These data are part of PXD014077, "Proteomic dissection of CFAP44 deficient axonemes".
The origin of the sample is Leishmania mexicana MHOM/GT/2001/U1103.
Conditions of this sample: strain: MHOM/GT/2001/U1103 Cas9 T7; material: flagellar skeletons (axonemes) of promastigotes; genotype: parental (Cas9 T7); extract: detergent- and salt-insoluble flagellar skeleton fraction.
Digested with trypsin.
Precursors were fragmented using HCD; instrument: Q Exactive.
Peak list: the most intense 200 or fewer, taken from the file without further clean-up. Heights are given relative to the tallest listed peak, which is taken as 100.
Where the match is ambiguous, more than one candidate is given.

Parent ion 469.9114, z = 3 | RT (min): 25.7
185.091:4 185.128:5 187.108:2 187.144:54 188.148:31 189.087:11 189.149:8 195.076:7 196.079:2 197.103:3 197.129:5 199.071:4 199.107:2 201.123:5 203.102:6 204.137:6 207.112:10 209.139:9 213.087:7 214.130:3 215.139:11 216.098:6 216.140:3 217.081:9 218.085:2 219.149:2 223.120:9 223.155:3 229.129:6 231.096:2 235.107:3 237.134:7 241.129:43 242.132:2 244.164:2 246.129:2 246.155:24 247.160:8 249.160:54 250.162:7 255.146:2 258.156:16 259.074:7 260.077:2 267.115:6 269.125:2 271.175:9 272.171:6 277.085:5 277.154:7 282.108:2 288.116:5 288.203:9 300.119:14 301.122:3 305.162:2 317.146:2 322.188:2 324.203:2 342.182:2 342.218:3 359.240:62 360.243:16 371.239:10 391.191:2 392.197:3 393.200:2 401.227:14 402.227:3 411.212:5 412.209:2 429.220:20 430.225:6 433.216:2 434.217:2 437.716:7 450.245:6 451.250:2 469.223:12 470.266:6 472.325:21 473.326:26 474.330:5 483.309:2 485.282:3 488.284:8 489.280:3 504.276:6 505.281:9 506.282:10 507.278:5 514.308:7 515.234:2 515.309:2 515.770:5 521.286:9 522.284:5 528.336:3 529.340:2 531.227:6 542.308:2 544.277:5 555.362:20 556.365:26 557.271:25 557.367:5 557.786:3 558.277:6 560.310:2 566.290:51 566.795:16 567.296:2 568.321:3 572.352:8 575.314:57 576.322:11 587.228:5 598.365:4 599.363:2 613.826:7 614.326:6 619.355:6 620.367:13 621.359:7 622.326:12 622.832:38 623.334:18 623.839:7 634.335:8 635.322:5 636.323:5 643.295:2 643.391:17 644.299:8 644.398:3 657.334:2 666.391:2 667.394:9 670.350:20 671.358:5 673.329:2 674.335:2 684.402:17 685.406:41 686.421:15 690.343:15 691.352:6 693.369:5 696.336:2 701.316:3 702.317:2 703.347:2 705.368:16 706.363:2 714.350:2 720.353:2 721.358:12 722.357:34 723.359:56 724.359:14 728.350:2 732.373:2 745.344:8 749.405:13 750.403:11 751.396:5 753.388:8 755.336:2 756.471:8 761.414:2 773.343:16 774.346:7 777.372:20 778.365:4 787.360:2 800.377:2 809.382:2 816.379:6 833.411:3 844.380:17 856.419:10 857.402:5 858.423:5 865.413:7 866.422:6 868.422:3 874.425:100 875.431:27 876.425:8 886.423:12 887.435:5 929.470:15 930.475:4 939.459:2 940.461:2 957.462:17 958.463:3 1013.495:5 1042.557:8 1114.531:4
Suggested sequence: YLTRPSDSEALR - secure
Modifications: none | Formula: C60H98N18O21 | Precursor mass error: -2.1 ppm | Matched intensity: 33% | Bonds covered: 10 of 11 | Taxon: Leishmania mexicana
Fragment ions: 874.425 is y8, 359.240 is y3, 575.314 is y5, 249.160 is a2, 566.290 is y10++, 622.832 is y11++, 875.431 is y8 isotope, 777.372 is y7, 623.334 is y11++ isotope, 566.795 is y10++ isotope, 360.243 is y3 isotope, 690.343 is y6, 300.119 is int. PSD, 576.322 is y5 isotope, 856.419 is y8-H2O, 371.239 is int. LTR, 271.175 is y2-NH3, 288.203 is y2, 488.284 is y4, 613.826 is y11-H2O++, 437.716 is y8++, 623.839 is y11++ 2nd isotope, 250.162 is a2 isotope, 277.154 is b2, 614.326 is y11-H2O++ isotope, 691.352 is y6 isotope, 857.402 is y8-NH3, 1013.495 is y9-NH3, 587.228 is int. PSDSEA, 515.770 is y9++, 833.411 is b7, 301.122 is int. PSD isotope, 282.108 is int. PSD-H2O, 567.296 is y10++ 2nd isotope